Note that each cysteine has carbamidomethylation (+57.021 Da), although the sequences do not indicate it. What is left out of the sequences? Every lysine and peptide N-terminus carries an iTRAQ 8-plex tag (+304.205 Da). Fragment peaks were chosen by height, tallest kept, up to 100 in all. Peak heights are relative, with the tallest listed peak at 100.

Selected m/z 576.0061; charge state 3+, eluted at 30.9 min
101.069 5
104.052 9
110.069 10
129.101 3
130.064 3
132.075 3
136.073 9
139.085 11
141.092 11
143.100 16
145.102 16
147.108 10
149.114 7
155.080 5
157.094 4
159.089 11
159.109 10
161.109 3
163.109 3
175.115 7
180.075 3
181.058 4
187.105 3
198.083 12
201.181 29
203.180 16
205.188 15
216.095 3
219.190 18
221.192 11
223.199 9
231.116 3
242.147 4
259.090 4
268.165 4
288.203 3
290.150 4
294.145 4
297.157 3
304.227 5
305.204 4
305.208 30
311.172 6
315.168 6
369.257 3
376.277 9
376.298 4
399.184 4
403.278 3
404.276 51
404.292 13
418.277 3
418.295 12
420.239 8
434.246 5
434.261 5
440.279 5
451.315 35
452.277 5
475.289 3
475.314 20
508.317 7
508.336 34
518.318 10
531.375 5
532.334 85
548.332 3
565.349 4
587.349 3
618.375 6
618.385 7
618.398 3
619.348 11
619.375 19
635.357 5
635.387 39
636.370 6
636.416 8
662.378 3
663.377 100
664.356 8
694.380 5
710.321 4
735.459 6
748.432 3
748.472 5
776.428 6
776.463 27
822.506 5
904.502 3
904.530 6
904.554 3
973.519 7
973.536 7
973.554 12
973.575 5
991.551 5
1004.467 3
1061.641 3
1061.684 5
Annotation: 451.315 is y1 +K, 508.336 is y2 +G, 735.459 is y4 +VQ, 822.506 is y5 +S, 404.276 is b1 +V, 475.314 is b2 +A, 532.334 is b3 +G, 663.377 is b4 +M, 776.463 is b5 +L, 904.530 is b6 +Q, 991.551 is b7 +S, 618.385 is y3-H2O, 619.375 is y3-NH3, 973.536 is b7-H2O, 376.277 is a1, 101.069 is immonium Q, 104.052 is immonium M, 305.208 is whole tag
Sequence: VAGMLQSVQGK
Est. probability: 99%
PTMs: only the fixed ones
Formula: C61[13C]14H132N20[15N]2O21S
Precursor mass error: -6.0 ppm
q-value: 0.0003
Source protein: NADH-ubiquinone oxidoreductase 75 kDa subunit, mitochondrial (NDUFS1, A0ABI7ZB33)
Position in protein: 290-300
Measured neutral mass: 1724.996 Da
Order not shown by the fragments: V8-Q9

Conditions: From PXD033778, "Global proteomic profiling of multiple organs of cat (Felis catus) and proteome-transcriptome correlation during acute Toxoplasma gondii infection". The sample was sourced from Felis catus. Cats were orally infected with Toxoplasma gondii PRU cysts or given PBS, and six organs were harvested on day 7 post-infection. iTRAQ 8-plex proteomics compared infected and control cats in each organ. Recorded for this sample: time: 7 days post-infection. Protease for the digest: trypsin. Data acquired on TripleTOF 5600.